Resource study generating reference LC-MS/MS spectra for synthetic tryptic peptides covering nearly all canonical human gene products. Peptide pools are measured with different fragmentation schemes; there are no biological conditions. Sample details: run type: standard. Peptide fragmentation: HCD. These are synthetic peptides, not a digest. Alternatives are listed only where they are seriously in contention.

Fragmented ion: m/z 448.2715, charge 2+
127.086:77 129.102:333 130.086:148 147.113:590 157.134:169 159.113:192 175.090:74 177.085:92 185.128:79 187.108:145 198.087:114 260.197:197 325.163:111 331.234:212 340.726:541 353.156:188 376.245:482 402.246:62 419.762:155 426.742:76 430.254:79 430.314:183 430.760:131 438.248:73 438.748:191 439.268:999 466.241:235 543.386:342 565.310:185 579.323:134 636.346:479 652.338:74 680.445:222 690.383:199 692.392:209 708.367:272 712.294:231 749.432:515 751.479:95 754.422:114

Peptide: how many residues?
The peptide is 9 residues long.

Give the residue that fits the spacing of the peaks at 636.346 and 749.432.
The two peaks differ by 113.086; this matches leucine or isoleucine (L/I), residue mass 113.084.

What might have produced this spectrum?
GSAHLVALK
Confidence: almost certain, 99%

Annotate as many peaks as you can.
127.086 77 ?
129.102 333 y1-H2O
130.086 148 y1-NH3
147.113 590 y1
157.134 169 int. AL-CO
159.113 192 ?
175.090 74 ?
177.085 92 ?
185.128 79 int. AL
187.108 145 ?
198.087 114 b3-H2O
260.197 197 y2
325.163 111 a4
331.234 212 y3
340.726 541 y6++
353.156 188 b4
376.245 482 y7++
402.246 62 ?
419.762 155 y8++
426.742 76 ?
430.254 79 ?
430.314 183 ?
430.760 131 ?
438.248 73 a5
438.748 191 ?
439.268 999 p-H2O++
466.241 235 b5
543.386 342 y5
565.310 185 b6
579.323 134 ?
636.346 479 b7
652.338 74 ?
680.445 222 y6
690.383 199 ?
692.392 209 ?
708.367 272 ?
712.294 231 ?
749.432 515 b8
751.479 95 y7
754.422 114 ?

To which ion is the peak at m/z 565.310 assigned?
That peak, m/z 565.310, is b6: the first 6 residues (GSAHLV), charge 1+.

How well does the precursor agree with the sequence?
m/z (calc) = 448.2716; error = -0.3 ppm.

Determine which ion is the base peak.
m/z 439.268 is labelled p-H2O++, which refers to the whole peptide after loss of water.

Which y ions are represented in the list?
y1, y2, y3, y5, y6, y7 and y8.